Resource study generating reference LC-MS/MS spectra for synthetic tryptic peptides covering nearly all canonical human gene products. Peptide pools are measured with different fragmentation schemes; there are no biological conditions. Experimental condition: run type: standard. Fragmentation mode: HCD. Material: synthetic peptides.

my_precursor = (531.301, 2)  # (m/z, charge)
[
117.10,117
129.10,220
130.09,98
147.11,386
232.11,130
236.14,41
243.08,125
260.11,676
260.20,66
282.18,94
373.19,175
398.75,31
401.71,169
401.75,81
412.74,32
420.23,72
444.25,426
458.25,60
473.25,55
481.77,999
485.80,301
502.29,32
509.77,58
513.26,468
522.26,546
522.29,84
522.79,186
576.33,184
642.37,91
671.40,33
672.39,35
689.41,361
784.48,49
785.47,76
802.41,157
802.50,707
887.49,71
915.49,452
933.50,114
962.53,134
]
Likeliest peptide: VC[Carbamidomethyl]ILRC[Carbamidomethyl]LK
Confidence: confident, 99%
Could also be: none close
PTMs: carbamidomethylation on C2 and carbamidomethylation on C6
Chemical formula: C45H84N14O11S2
Matched intensity: 70%
Backbone bonds with an ion: 7 of 7
Measured neutral mass: 1060.587 Da
Order taken from the database: none
Peak labels:
* 129.10 = y1-H2O
* 130.09 = y1-NH3
* 147.11 = y1
* 232.11 = a2
* 260.11 = b2
* 260.20 = y2
* 373.19 = b3
* 401.71 = b6^2+
* 401.75 = y6^2+
* 420.23 = y3
* 458.25 = b7^2+
* 473.25 = y7-NH3^2+
* 481.77 = y7^2+
* 522.29 = prec-H2O^2+
* 522.79 = prec-NH3^2+
* 576.33 = y4
* 642.37 = b5
* 672.39 = y5-NH3
* 689.41 = y5
* 785.47 = y6-NH3
* 802.41 = b6
* 802.50 = y6
* 887.49 = a7
* 915.49 = b7
* 962.53 = y7